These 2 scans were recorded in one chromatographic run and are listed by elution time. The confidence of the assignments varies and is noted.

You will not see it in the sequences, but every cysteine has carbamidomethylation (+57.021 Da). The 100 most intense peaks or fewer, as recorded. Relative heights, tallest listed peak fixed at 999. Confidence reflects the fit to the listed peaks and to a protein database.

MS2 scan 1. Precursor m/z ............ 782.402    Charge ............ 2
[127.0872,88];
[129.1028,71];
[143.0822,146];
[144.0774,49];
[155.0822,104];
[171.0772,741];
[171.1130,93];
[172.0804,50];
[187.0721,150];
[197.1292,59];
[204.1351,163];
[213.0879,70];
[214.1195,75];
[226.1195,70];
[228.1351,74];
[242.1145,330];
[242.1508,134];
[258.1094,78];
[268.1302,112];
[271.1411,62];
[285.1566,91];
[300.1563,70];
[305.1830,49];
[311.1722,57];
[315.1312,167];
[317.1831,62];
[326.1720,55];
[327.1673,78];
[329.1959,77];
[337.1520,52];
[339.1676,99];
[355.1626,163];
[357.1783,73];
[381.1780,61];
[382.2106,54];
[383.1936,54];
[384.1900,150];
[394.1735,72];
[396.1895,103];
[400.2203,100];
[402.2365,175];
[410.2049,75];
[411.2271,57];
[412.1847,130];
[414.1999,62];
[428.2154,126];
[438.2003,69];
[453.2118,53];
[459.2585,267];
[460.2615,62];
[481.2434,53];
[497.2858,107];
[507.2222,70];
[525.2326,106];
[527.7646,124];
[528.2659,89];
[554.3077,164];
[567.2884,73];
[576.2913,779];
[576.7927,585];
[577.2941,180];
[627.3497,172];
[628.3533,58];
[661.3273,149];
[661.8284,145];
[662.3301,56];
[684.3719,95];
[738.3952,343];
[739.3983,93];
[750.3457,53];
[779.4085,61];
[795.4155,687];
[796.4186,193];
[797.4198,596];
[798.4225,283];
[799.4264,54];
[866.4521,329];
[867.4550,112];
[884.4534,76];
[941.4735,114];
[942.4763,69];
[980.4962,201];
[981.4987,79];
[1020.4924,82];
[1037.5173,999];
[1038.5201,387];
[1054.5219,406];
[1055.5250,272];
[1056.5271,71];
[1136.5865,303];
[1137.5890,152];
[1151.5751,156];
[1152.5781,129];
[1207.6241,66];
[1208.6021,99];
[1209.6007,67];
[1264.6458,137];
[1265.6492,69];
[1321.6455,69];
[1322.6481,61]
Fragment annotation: no assignments
Top candidate: no peptide assigned
Measured neutral mass: 1562.789 Da

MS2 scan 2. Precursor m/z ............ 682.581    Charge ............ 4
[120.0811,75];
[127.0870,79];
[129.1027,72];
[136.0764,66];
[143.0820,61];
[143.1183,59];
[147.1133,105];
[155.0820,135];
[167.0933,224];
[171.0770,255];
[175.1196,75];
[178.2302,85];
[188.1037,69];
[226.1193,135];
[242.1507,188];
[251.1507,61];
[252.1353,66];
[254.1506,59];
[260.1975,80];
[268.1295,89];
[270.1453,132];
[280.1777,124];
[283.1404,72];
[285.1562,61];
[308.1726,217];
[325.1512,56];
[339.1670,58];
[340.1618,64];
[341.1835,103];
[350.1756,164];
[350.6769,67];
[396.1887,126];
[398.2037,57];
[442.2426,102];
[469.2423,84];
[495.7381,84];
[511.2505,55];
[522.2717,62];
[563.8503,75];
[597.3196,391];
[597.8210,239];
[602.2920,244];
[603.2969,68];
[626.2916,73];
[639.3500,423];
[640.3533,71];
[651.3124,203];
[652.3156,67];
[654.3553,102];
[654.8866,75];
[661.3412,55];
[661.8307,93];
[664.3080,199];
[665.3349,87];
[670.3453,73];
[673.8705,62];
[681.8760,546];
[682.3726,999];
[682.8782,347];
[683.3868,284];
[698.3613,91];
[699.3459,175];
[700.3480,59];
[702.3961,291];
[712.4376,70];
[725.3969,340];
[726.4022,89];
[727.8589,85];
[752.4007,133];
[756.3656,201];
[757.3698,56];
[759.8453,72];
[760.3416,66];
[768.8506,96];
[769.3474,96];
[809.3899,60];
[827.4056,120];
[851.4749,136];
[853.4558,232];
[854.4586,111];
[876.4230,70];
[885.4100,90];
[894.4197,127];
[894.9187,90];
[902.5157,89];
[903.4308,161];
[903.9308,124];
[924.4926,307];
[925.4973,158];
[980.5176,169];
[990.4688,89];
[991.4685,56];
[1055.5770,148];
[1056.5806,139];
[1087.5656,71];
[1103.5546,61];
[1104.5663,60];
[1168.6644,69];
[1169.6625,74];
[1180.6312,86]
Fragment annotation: 175.1196 = y1 | 283.1404 = b3 | 350.1756 = y7 2+ | 350.6769 = y7 2+ isotope | 602.2920 = y6 | 603.2969 = y6 isotope | 699.3459 = y7 | 700.3480 = y7 isotope | 756.3656 = y8 | 757.3698 = y8 isotope | 759.8453 = b17-H2O 2+ | 760.3416 = b17-H2O 2+ isotope | 768.8506 = b17 2+ | 769.3474 = b17 2+ isotope | 809.3899 = y9-H2O | 827.4056 = y9 | 885.4100 = b20-H2O 2+ | 894.4197 = b20 2+ | 894.9187 = b20 2+ isotope
Top candidate: QGPSGASGERGPPGPM(+15.99)GPPGLAGPPGESGR
Confidence: more likely than not, 70%
Also possible: QGPSGASGERGPP(+15.99)GPMGPPGLAGPPGESGR (less likely, 15%)
Organism: Homo sapiens
Measured neutral mass: 2726.295 Da

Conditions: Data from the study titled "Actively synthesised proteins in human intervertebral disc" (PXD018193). The sample comes from Homo sapiens. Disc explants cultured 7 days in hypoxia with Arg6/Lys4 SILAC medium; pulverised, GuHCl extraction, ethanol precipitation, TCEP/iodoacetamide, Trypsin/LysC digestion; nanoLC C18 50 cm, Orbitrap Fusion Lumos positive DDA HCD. Sample details: material: annulus fibrosus; clinical group: adolescent idiopathic scoliosis (young, non-degenerated); treatment: ex vivo explant culture with heavy arginine and lysine in hypoxia (1% oxygen); time: 7 days; medium: arginine- and lysine-free alpha-MEM with 10% dialysed FBS, Arg6 and Lys4. Proteolytic enzyme: trypsin. Mass spectrometer Orbitrap Fusion Lumos, fragmentation HCD.